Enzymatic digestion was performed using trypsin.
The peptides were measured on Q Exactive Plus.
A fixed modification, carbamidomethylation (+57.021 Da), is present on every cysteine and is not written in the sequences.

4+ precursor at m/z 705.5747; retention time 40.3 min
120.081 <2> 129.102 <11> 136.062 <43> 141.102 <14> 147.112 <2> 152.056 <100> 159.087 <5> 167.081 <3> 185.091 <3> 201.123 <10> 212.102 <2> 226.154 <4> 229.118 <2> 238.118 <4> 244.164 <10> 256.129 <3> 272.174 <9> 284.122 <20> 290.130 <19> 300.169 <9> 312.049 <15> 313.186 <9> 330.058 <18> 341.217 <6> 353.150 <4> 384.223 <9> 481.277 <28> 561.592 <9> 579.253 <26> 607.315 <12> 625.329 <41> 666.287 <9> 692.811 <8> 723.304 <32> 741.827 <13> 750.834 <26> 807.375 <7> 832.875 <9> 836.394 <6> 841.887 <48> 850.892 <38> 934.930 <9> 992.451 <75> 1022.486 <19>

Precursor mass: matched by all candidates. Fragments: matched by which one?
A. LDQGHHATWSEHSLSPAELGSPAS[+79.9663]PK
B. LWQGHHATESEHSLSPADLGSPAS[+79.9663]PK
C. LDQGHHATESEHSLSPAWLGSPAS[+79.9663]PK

The answer is B, LWQGHHATESEHSLSPADLGSPAS[+79.9663]PK. Ion types: b and y; matched: 9 for A, 13 for B and 10 for C.

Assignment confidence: 99%
Fragment assignments: y1 147.112 | y2 244.164 | y5 579.253 | y5^2 290.130 | y6 666.287 | y7 723.304 | y8 836.394 | b2 300.169 | b13^2 750.834 | b14^2 807.375 | b15^2 850.892 | b17^2 934.930 | b18^2 992.451 | y1-H2O 129.102 | y2-H2O 226.154 | y3-H3PO4 313.186 | y4-H3PO4 384.223 | y5-H3PO4 481.277 | y7-H3PO4 625.329 | y7-H2O^2 353.150 | b13-H2O^2 741.827 | b15-H2O^2 841.887 | a2 272.174 | int SP-H2O 167.081 | int SP 185.091 | int SL 201.123 | int DL 229.118 | int SPA-H2O 238.118 | int SPA 256.129 | int PAD 284.122